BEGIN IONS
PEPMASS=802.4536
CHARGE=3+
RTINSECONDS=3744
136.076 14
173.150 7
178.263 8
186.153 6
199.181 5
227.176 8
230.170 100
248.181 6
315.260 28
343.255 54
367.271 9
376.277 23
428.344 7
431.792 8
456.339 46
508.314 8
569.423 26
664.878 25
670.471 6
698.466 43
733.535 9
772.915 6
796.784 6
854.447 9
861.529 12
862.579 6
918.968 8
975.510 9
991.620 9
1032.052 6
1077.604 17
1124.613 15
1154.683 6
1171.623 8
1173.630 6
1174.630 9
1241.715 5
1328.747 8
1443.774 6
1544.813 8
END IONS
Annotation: 376.277 y1, 733.535 y2, 367.271 y2(2+), 862.579 y3, 431.792 y3(2+), 991.620 y4, 1154.683 y5, 1241.715 y6, 1328.747 y7, 664.878 y7(2+), 1443.774 y8, 1544.813 y9, 772.915 y9(2+), 854.447 y10(2+), 918.968 y11(2+), 975.510 y12(2+), 1032.052 y13(2+), 343.255 b1, 456.339 b2, 569.423 b3, 698.466 b4, 861.529 b5, 1077.604 b7, 315.260 a1, 428.344 a2, 670.471 a4, 796.784 precursor-17(3+), 199.181 internal LL-28, 227.176 internal LL, 136.076 immonium Y, 230.170 tag ion
Candidate: [TMT6plex]-LLLEYTDSSYEEK[TMT6plex]K[TMT6plex], probability 99%
Mods: a TMT 6/10/11-plex tag on the N-terminus, a TMT 6/10/11-plex tag on K13 and a TMT 6/10/11-plex tag on K14 | Calculated monoisotopic mass: 2404.3346 Da | Error: +1.8 ppm | Share of listed intensity explained: 88% | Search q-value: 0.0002 | Measured neutral mass: 2404.339 Da | Stretches of unproven order: none

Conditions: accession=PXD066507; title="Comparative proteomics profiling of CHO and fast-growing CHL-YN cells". Sample source (organism): Cricetulus griseus. Sample conditions: tmt channels: CHO-K1-IgG cells, CHL-YN-IgG cells, lung tissue (triplicates); fraction: 12. Enzymatic digestion was performed using trypsin. How were the spectra acquired? On Orbitrap Fusion Lumos, using HCD.